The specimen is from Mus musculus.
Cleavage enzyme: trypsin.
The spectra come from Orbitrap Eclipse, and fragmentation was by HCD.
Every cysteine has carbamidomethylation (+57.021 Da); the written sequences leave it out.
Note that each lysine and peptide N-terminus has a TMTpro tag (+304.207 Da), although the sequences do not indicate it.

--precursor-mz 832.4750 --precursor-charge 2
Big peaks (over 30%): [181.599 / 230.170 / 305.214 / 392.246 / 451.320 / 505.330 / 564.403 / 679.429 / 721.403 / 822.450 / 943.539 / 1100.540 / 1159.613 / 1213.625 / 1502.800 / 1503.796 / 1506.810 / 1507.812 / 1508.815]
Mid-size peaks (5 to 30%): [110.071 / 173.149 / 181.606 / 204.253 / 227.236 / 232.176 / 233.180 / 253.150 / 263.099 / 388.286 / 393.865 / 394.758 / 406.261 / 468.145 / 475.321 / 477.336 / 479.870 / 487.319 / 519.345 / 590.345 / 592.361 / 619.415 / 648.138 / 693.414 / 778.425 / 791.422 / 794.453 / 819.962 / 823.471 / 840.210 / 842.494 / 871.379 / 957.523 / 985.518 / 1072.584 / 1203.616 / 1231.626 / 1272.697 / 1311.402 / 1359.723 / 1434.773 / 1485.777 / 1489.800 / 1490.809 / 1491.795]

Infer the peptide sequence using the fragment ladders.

The precursor ion at m/z 832.4750 carries charge 2+, so its neutral mass is 1662.935 Da.

y series read C-terminus first; origin at water plus a proton (19.018):
y1 451.320: +432.302 = K(+304.21)
y2 564.403: +113.083 = L/I
y3 679.429: +115.026 = D
y4 842.494: +163.065 = Y
y5 943.539: +101.045 = T
y6 1072.584: +129.045 = E
y7 1159.613: +87.029 = S
y8 1272.697: +113.084 = L/I
Step from the final y ion to the whole peptide (MH+): 391.25 = S with the terminal +304.21

b series, N-terminal residue first, counted from a proton (1.007):
b1 392.246: +391.239 = S with the terminal +304.21
b2 505.330: +113.084 = L/I
b3 592.361: +87.031 = S
b4 721.403: +129.042 = E
b5 822.450: +101.047 = T
b6 985.518: +163.068 = Y
b7 1100.540: +115.022 = D
b8 1213.625: +113.085 = L/I
Between the last b ion and the whole peptide (MH+ - H2O): 432.31 = K(+304.21)

The peptide matched here is SISETYDLK; its mass is calculated as 1662.933 Da. The ladders do not distinguish L from I.

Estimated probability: 99%
Peak identities: intact tag (305.214), b1 (392.246), y1 (451.320), a2 (477.336), b2-18 (487.319), b2 (505.330), y2 (564.403), b3 (592.361), y3 (679.429), a4 (693.414), b4 (721.403), a5 (794.453), b5 (822.450), precursor-18^2 (823.471), y4 (842.494), y5 (943.539), a6 (957.523), b6 (985.518), y6 (1072.584), b7 (1100.540), y7 (1159.613), b8 (1213.625), y8 (1272.697)